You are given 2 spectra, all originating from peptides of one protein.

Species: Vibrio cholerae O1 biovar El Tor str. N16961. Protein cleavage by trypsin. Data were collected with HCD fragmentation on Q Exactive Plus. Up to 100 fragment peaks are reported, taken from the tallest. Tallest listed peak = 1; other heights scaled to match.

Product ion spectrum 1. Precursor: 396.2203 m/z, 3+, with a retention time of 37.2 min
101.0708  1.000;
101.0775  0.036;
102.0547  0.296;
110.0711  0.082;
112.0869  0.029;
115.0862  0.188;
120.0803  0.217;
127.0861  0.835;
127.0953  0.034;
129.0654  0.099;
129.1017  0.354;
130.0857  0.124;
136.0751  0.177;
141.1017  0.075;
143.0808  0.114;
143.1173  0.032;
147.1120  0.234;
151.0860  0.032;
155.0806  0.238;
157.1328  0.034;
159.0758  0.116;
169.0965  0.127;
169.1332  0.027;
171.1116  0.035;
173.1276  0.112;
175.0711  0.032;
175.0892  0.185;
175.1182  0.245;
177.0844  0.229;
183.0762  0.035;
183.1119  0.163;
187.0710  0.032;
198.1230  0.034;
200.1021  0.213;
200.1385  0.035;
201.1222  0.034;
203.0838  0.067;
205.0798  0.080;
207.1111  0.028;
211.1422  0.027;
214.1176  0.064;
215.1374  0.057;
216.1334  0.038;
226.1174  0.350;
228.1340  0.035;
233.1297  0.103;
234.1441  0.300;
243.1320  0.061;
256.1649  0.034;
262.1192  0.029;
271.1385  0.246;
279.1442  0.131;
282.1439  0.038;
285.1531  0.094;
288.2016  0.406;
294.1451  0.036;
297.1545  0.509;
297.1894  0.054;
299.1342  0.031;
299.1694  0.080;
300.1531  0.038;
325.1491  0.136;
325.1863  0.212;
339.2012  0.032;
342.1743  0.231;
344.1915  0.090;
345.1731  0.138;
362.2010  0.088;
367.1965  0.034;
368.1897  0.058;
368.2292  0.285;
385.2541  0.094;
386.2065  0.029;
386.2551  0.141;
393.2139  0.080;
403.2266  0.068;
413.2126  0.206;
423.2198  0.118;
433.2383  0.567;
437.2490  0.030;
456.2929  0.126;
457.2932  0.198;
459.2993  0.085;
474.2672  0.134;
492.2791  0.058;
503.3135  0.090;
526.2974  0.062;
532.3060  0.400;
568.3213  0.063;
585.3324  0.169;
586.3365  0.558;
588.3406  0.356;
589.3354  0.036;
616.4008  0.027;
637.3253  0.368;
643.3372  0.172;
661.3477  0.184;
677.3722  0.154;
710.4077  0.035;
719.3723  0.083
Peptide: AAQAALEVAQSK
Reliability: 99%
Not ruled out: -
Matched peaks:
101.0708	imm. Q
102.0547	imm. E
115.0862	a2
129.1017	y1-H2O
130.0857	y1-NH3
143.0808	b2
147.1120	y1
216.1334	y2-H2O
234.1441	y2
256.1649	int. AAL
271.1385	b3
282.1439	int. EVA-H2O
299.1694	int. VAQ
300.1531	int. EVA
325.1491	b4-NH3
342.1743	b4
344.1915	y3-H2O
345.1731	y3-NH3
362.2010	y3
413.2126	b5
433.2383	y4
526.2974	b6
532.3060	y5
637.3253	b7-H2O
643.3372	y6-H2O
661.3477	y6

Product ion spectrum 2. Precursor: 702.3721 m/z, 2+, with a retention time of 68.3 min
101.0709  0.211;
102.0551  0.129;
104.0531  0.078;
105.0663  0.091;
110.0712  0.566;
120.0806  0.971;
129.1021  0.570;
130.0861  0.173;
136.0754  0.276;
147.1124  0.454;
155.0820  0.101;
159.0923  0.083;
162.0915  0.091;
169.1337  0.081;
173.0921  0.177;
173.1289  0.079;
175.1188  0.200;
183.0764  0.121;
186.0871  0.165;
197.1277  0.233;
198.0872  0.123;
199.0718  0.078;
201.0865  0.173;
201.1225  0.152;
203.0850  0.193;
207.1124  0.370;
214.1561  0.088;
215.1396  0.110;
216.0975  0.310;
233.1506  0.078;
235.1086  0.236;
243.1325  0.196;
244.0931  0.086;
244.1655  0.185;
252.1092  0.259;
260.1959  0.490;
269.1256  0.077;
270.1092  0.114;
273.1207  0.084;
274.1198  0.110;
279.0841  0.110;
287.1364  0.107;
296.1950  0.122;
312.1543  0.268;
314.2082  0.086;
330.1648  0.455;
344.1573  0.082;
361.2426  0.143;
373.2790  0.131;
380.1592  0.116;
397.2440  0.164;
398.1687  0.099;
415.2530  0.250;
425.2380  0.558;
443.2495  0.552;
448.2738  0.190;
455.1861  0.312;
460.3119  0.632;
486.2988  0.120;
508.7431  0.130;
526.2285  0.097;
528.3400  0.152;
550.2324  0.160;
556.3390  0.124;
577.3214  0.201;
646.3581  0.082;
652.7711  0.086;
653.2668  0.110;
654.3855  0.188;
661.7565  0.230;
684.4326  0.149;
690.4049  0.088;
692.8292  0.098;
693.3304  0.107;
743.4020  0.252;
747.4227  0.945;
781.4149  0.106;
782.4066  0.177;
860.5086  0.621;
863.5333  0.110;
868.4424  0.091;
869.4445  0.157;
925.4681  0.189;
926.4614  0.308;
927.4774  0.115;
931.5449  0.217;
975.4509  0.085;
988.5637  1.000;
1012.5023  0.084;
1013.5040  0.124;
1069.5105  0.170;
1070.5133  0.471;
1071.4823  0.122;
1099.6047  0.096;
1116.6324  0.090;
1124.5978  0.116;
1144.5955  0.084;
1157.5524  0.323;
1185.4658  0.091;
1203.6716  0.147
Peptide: EASQGALGLESTLK
Reliability: 99%
Not ruled out: -
Matched peaks:
101.0709	imm. Q
102.0551	a1
129.1021	y1-H2O
130.0861	y1-NH3
147.1124	y1
173.0921	a2
183.0764	b2-H2O
201.0865	b2
260.1959	y2
269.1256	int. ASQ-H2O
270.1092	b3-H2O
273.1207	int. SQG
287.1364	int. ASQ
312.1543	int. LES-H2O
330.1648	int. LES
344.1573	int. ASQG
361.2426	y3
398.1687	b4-H2O
448.2738	y4
455.1861	b5-H2O
526.2285	b6-H2O
577.3214	y5
690.4049	y6
747.4227	y7
860.5086	y8
931.5449	y9
988.5637	y10
1099.6047	y11-NH3
1116.6324	y11

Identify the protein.
Multidrug resistance protein MdtA-like barrel-sandwich hybrid domain-containing protein (VC_A0047, Q9KNB8).

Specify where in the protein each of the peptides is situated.
EASQGALGLESTLK (112-125), AAQAALEVAQSK (171-182).

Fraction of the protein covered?
Covered residues: 26/376 (7%).